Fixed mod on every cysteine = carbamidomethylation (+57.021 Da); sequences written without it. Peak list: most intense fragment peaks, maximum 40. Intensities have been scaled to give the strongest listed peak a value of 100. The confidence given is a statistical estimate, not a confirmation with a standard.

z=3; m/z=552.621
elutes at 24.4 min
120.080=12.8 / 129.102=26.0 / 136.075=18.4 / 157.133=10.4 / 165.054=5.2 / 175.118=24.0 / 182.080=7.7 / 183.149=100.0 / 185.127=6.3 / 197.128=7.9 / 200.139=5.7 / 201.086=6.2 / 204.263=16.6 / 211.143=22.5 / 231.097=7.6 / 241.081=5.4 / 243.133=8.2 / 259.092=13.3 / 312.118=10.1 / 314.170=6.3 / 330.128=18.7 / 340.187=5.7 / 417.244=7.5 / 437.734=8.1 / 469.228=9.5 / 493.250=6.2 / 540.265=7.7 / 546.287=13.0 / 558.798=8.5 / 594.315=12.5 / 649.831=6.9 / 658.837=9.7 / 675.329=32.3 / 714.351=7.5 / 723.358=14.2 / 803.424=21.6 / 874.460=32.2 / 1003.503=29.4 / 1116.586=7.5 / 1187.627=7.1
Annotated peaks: internal AL-CO (157.133), y1 (175.118), a2 (183.149), internal AL (185.127), internal AK (200.139), internal EA (201.086), b2 (211.143), internal EE-CO (231.097), internal EE-H2O (241.081), internal LE (243.133), internal EE (259.092), internal EEA-H2O (312.118), internal EAL (314.170), internal EEA (330.128), b3 (340.187), y3 (417.244), y7^2 (437.734), b4 (469.228), y8-H2O^2 (493.250), b5 (540.265), y4 (546.287), y9^2 (558.798), y10^2 (594.315), y11-H2O^2 (649.831), y11^2 (658.837), y5 (675.329), y12-H2O^2 (714.351), y12^2 (723.358), y6 (803.424), y7 (874.460), y8 (1003.503), y9 (1116.586), y10 (1187.627)
Hits:
* (+26.02)-ALEEALEAKEELER	80%

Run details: Organism of origin: Mus musculus. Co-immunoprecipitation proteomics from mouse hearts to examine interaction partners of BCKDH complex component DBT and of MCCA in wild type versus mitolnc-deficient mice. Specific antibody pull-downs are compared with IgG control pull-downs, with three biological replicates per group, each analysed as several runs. For digestion, trypsin was used. MS instrument: Q Exactive | fragmentation: HCD.